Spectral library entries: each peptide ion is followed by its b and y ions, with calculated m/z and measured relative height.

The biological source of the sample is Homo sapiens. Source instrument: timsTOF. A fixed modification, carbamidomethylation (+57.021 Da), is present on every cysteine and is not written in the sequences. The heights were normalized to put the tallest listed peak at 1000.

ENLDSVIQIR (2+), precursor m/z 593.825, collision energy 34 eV
<pre>
416.262(513) y3
529.346(910) y4
628.414(897) y5
715.446(461) y6
830.473(641) y7
1057.600(1000) y9
</pre>

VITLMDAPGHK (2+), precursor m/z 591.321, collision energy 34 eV
<pre>
213.160(569) b2
284.172(519) y2
314.207(450) b3
341.193(581) y3
438.246(663) y4
509.283(431) y5
624.310(812) y6
755.350(1000) y7
868.435(669) y8
969.482(850) y9
1082.566(337) y10
</pre>

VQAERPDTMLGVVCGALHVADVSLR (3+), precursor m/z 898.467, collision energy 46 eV
<pre>
375.235(385) y3
448.751(973) y8 2+
449.225(605) b8 2+
474.303(761) y4
514.745(844) b9 2+
540.812(560) y10 2+
569.322(798) y11 2+
571.287(165) b10 2+
584.315(1000) b5
599.798(661) b11 2+
649.332(661) b12 2+
649.338(560) y12 2+
660.367(917) y6
698.866(395) b13 2+
698.872(560) y13 2+
759.436(514) y7
776.917(642) y15 2+
796.395(395) b7
842.911(605) b16 2+
896.495(917) y8
897.442(83) b8
898.979(523) y17 2+
899.453(477) b17 2+
967.982(468) b18 2+
1009.579(514) y9
1017.517(605) b19 2+
1028.483(431) b9
1053.035(642) b20 2+
1080.616(321) y10
1110.549(707) b21 2+
1137.637(707) y11
1141.567(504) b10
1198.589(293) b11
1233.633(468) y23 2+
1297.657(211) b12
1297.662(321) y24 2+
1297.668(229) y12
1396.725(183) b13
1396.737(83) y13
</pre>

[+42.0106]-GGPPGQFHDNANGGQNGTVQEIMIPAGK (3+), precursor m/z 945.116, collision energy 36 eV
<pre>
275.171(338) y3
372.224(787) y4
485.308(493) y5
493.771(1000) y9 2+
617.765(522) b12 2+
674.787(441) b14 2+
738.816(471) b15 2+
795.838(471) b16 2+
824.348(676) b17 2+
858.475(427) y8
874.872(581) b18 2+
924.406(221) b19 2+
986.534(544) y9
988.436(213) b20 2+
1007.487(368) y20 2+
1052.957(316) b21 2+
1085.602(279) y10
1109.499(184) b22 2+
1120.481(412) b11
1149.550(618) y22 2+
1175.019(448) b23 2+
1186.650(154) y11
1231.561(890) b24 2+
1243.672(581) y12
1291.545(169) b13
1476.625(441) b15
1590.668(427) b16
</pre>

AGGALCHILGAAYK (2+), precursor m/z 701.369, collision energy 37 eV
<pre>
310.176(797) y2
370.208(463) b5
381.213(219) y3
452.250(374) y4
509.272(691) y5
622.356(163) y6
667.298(521) b7
735.440(471) y7
780.382(73) b8
872.499(496) y8
893.466(455) b9
950.488(415) b10
1021.525(398) b11
1032.530(471) y9
1092.562(1000) b12
1145.614(471) y10
1255.625(496) b13
1273.672(219) y12
1330.694(301) y13
</pre>

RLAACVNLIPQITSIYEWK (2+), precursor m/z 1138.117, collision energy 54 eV
<pre>
333.192(663) y2
412.267(535) b4
462.235(756) y3
625.298(709) y4
671.366(826) b6
785.409(604) b7
898.493(465) b8
926.462(860) y7
1011.577(1000) b9
1264.657(465) y10
1349.772(768) b12
1450.820(233) b13
</pre>

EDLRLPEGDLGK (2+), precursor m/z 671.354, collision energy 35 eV
<pre>
204.134(90) y2
245.077(61) b2
317.218(751) y3
358.161(11) b3
432.245(85) y4
489.267(419) y5
514.262(350) b4
618.309(125) y6
627.346(427) b5
715.362(554) y7
724.399(22) b6
828.446(294) y8
853.441(287) b7
910.463(161) b8
984.547(63) y9
1025.490(1000) b9
1097.631(69) y10
1138.574(438) b10
1195.595(157) b11
1212.658(21) y11
</pre>

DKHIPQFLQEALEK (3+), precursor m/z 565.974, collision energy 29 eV
<pre>
381.188(481) b3
415.735(1000) y7 2+
460.277(450) y4
490.272(595) b8 2+
494.272(771) b4
554.301(420) b9 2+
589.319(473) y5
601.824(672) y10 2+
618.822(924) b10 2+
717.378(84) y6
719.383(519) b6
726.896(695) y12 2+
830.462(489) y7
866.452(366) b7
977.530(382) y8
979.536(580) b8
</pre>

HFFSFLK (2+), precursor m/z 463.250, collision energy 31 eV
<pre>
285.135(989) b2
432.203(382) b3
519.235(775) b4
641.366(865) y5
666.303(101) b5
788.434(1000) y6
</pre>

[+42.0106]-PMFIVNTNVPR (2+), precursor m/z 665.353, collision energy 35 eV
<pre>
531.264(447) b4
586.331(423) y5
700.374(1000) y6
799.442(862) y7
912.526(699) y8
1059.595(398) y9
</pre>